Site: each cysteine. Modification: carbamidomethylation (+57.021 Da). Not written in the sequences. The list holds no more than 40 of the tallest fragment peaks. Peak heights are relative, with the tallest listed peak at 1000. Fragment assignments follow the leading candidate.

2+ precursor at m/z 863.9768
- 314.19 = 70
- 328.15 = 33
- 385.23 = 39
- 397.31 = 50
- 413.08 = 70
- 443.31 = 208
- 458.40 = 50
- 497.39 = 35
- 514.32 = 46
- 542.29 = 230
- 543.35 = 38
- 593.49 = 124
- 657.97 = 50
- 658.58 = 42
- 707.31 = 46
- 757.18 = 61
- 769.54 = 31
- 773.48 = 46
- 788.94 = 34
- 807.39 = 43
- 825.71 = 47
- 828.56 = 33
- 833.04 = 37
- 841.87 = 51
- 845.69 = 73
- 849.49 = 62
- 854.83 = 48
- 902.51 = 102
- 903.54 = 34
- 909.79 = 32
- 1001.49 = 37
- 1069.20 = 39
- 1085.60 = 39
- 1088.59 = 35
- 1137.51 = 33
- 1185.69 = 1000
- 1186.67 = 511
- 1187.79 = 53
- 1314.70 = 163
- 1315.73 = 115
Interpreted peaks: 1185.69 is y11 | 1186.67 is y11 13C | 542.29 is b5 | 1314.70 is y12 | 593.49 is y11^2 | 1315.73 is y12 13C | 902.51 is y8 | 314.19 is b3 | 757.18 is y14^2 | 657.97 is y12^2 | 458.40 is y4 | 707.31 is y13^2 | 514.32 is a5 | 773.48 is y7 | 807.39 is b8-H2O | 658.58 is y6 | 385.23 is a4 | 543.35 is b5 13C | 1001.49 is y9 | 1088.59 is y10 | 903.54 is y8 13C
Proposed peptide: VDVVEPSVEDTVGILR (very high)
PTMs: none
Elemental formula: C75H127N19O27
Precursor error: +14.0 ppm
Cleavages seen: 10 of 15
Neutral mass: 1725.939 Da

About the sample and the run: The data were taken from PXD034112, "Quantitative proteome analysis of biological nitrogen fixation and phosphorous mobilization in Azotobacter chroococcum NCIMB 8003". Sample details: organism: Azotobacter chroococcum; strain: NCIMB 8003; material: cells. The protease used was trypsin. Acquisition details: instrument Orbitrap Fusion, fragmentation CID. Fragments were measured at unit resolution, so match them within 0.5 m/z.